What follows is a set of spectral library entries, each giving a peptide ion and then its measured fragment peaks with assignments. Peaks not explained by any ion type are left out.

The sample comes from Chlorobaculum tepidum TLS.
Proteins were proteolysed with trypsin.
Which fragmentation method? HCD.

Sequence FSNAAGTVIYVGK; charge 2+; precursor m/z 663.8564
186.09 / 22.7 (internal NA)
186.12 / 17.1 (y(2)-H2O)
187.11 / 43.9 (y(2)-NH3)
201.12 / 59.6 (internal TV)
202.08 / 20.0 (internal SN)
204.13 / 87.5 (y(2))
207.11 / 52.5 (a(2))
235.11 / 34.0 (b(2))
273.12 / 36.7 (internal SNA)
277.15 / 12.4 (internal IY)
303.20 / 57.6 (y(3))
329.18 / 17.8 (internal AGTV)
331.14 / 23.9 (b(3)-H2O)
344.16 / 17.3 (internal SNAA)
349.15 / 42.2 (b(3))
371.23 / 17.1 (internal GTVI)
376.22 / 16.0 (internal VIY)
420.19 / 27.5 (b(4))
466.27 / 85.8 (y(4))
579.35 / 43.2 (y(5))
678.42 / 22.3 (y(6))
779.47 / 12.5 (y(7))
836.49 / 100.0 (y(8))
907.53 / 90.5 (y(9))
978.56 / 32.4 (y(10))
Estimated confidence: 99%

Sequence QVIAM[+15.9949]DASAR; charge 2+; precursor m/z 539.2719
200.14 / 65.8 (a(2))
210.12 / 40.4 (b(2)-H2O)
228.13 / 32.4 (b(2))
395.23 / 20.3 (b(4)-NH3)
404.23 / 27.4 (y(4))
519.25 / 60.0 (y(5))
530.27 / 64.3 (prec-H2O²⁺)
602.29 / 33.9 (y(6)-CH4SO)
666.29 / 32.8 (y(6))
673.33 / 67.6 (y(7)-CH4SO)
737.32 / 82.3 (y(7))
786.41 / 100.0 (y(8)-CH4SO)
850.41 / 97.9 (y(8))
Estimated confidence: 99%

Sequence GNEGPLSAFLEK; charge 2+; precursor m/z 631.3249
187.07 / 10.3 (internal EG)
201.12 / 6.8 (internal LS)
215.14 / 10.4 (internal LE-CO)
243.13 / 9.2 (internal LE)
258.15 / 19.5 (y(2)-H2O)
276.16 / 19.2 (y(2))
284.09 / 29.4 (b(3)-NH3)
301.12 / 17.3 (b(3))
306.15 / 13.0 (internal SAF)
341.11 / 21.5 (b(4)-NH3)
369.21 / 7.7 (internal PLSA)
389.24 / 19.1 (y(3))
419.23 / 12.2 (internal LSAF)
452.76 / 22.8 (y(8)²⁺)
516.28 / 7.4 (internal PLSAF)
518.30 / 7.3 (y(4)-H2O)
536.31 / 35.2 (y(4))
607.35 / 32.9 (y(5))
694.38 / 84.6 (y(6))
807.46 / 21.4 (y(7))
904.51 / 86.2 (y(8))
961.53 / 100.0 (y(9))
1090.58 / 19.3 (y(10))
Estimated confidence: 99%

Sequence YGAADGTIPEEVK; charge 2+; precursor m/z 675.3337
221.09 / 54.6 (b(2))
246.18 / 17.6 (y(2))
292.13 / 26.0 (b(3))
356.15 / 25.9 (internal PEE)
375.22 / 18.1 (y(3))
601.32 / 100.0 (y(5))
872.47 / 33.0 (y(8))
987.50 / 25.4 (y(9))
1058.54 / 23.9 (y(10))
Estimated confidence: 99%

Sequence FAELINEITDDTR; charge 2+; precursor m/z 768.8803
191.12 / 36.9 (a(2))
197.13 / 3.1 (internal IT-H2O)
201.09 / 9.7 (internal AE)
215.14 / 8.5 (internal IT)
219.11 / 57.6 (b(2))
228.13 / 2.6 (internal IN)
243.13 / 12.0 (internal EL)
244.09 / 6.1 (internal NE)
259.14 / 3.3 (y(2)-NH3)
276.17 / 67.7 (y(2))
314.17 / 12.8 (internal AEL)
320.16 / 5.3 (a(3))
348.16 / 63.6 (b(3))
357.18 / 6.8 (internal INE)
391.19 / 14.6 (y(3))
433.25 / 7.1 (a(4))
461.24 / 20.6 (b(4))
506.22 / 5.7 (y(4))
590.24 / 3.1 (y(5)-NH3)
607.27 / 22.5 (y(5))
720.35 / 29.2 (y(6))
817.41 / 2.1 (b(7))
831.38 / 5.2 (y(7)-H2O)
849.40 / 23.8 (y(7))
945.43 / 3.2 (y(8)-H2O)
946.41 / 12.4 (y(8)-NH3)
963.44 / 100.0 (y(8))
1058.51 / 2.8 (y(9)-H2O)
1059.50 / 2.5 (y(9)-NH3)
1076.52 / 66.2 (y(9))
1189.61 / 26.6 (y(10))
1300.64 / 3.7 (y(11)-H2O)
1318.65 / 14.3 (y(11))
1389.68 / 3.6 (y(12))
Estimated confidence: 99%